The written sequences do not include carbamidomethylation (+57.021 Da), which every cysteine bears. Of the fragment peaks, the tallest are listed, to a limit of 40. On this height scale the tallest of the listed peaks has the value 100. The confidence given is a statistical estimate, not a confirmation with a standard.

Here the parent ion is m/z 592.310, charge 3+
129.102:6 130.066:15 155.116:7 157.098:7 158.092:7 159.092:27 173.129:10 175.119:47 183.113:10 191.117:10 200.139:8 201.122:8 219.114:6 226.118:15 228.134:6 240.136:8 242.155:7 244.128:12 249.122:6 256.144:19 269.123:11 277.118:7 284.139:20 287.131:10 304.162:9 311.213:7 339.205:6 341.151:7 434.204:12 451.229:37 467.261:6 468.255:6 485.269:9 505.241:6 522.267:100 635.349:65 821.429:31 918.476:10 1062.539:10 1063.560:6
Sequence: VGSIQVESGPWLAFER (confident, 99%)
Mods: none; Calculated monoisotopic mass: 1773.9050 Da; Explained intensity: 86%; Species: Mus musculus; Measured neutral mass: 1773.908 Da; Order taken from the database: V1-G2, I4-Q5, V6-E7, S8-G9
Peak identities: 175.119 y(1) +R | 304.162 y(2) +E | 451.229 y(3) +F | 226.118 y(3)^2 | 522.267 y(4) +A | 635.349 y(5) +L | 821.429 y(6) +W | 918.476 y(7) +P | 1062.539 y(9) +SG | 157.098 b(2) +VG | 244.128 b(3) +S | 485.269 b(5) +IQ | 158.092 y(1)-NH3 | 434.204 y(3)-NH3 | 505.241 y(4)-NH3 | 339.205 b(4)-H2O | 467.261 b(5)-H2O | 129.102 a(2) | 173.129 int(SI-CO) | 183.113 int(SI-H2O) | 191.117 int(AF-CO) | 200.139 int(QV-CO) | 201.122 int(SI) | 219.114 int(AF) | 228.134 int(QV) | 249.122 int(FE-CO) | 256.144 int(PW-CO) | 277.118 int(FE) | 284.139 int(PW) | 159.092 Imm-W

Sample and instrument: Derived from Mus musculus. Experimental condition: strain: C57BL/6J; material: retina; extract: global proteome (no glycan enrichment). Enzyme used for proteolysis: trypsin. Peptides were fragmented with HCD and the spectra were recorded on LTQ Orbitrap Velos.